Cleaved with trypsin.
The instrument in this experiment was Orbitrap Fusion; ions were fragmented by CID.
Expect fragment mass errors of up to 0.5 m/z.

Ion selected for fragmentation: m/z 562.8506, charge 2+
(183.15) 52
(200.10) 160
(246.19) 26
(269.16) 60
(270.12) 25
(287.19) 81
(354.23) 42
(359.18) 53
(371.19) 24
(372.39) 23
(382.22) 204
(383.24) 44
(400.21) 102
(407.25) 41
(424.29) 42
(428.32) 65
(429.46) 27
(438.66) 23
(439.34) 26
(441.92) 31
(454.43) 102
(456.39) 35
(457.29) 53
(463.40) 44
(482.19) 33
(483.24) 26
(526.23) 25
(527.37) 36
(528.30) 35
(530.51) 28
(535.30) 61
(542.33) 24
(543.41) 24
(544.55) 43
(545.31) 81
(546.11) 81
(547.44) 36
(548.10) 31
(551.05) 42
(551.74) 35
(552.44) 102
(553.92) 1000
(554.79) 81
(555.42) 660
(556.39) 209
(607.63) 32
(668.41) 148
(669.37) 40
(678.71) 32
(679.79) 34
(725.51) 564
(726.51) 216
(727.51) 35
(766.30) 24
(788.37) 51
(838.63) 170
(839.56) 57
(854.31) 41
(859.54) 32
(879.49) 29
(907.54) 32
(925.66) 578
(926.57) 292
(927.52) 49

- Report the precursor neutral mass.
  Applying (m/z − 1.00728) × 2 yields 1123.687 Da.

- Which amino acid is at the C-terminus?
  Arginine, symbol R.

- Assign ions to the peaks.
  246.19 y2 | 555.42 y5 | 668.41 y6 | 725.51 y7 | 838.63 y8 | 925.66 y9 | 527.37 y10++ | 200.10 b2 | 287.19 b3 | 400.21 b4 | 457.29 b5 | 879.49 b9 | 907.54 y9-H2O | 454.43 y9-H2O++ | 183.15 b2-NH3 | 269.16 b3-H2O | 382.22 b4-H2O | 439.34 b5-H2O | 552.44 b6-H2O | 542.33 a6 | 553.92 parent-H2O++ | 556.39 y5 13C | 669.37 y6 13C | 726.51 y7 13C | 839.56 y8 13C | 926.57 y9 13C

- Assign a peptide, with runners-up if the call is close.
  AQSLGLPVLAR
Conf.: very strong, 99%

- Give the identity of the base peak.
  That's parent-H2O++ at m/z 553.92, in other words the whole peptide after loss of water.